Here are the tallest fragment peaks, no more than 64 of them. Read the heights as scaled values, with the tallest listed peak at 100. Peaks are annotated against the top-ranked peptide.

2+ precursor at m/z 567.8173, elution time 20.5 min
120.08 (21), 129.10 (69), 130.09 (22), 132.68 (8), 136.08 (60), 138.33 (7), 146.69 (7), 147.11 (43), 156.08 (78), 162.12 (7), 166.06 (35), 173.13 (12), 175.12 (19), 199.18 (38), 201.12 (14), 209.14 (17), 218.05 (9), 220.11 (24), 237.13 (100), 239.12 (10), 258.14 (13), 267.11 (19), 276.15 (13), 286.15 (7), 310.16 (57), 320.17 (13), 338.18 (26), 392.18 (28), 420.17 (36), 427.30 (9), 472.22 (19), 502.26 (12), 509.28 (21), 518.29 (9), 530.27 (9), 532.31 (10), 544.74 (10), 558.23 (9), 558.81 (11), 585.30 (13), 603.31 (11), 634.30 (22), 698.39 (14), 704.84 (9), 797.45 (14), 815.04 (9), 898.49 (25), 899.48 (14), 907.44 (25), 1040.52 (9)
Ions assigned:
y1	156.08
a2	209.14
b2	237.13
y2-NH3	267.11
b3-H2O	320.17
b3	338.18
y4	472.22
y9-H2O^2	509.28
y9^2	518.29
parent-H2O^2	558.81
y5	585.30
y6	698.39
y7	797.45
Ranked matches: {"VHTVLISTQH": "confident, 99%"}
PTMs: none; Error: +0.7 ppm; Cleavages seen: 7 of 9; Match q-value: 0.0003; Order not shown by the fragments: S7-Q9

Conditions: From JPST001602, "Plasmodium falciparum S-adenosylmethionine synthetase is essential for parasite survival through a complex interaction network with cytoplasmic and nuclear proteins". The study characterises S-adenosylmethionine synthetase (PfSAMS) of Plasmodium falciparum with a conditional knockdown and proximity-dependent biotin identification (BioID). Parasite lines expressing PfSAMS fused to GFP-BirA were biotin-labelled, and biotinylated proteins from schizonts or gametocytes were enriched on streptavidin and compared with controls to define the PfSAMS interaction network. Recorded for this sample: organism: Plasmodium falciparum; strain: NF54; extract: streptavidin pull-down of biotinylated proteins; method: nanoLC-MS/MS Orbitrap Exploris 480 DDA positive mode. Enzymatic digestion was performed using trypsin. Fragmentation: HCD.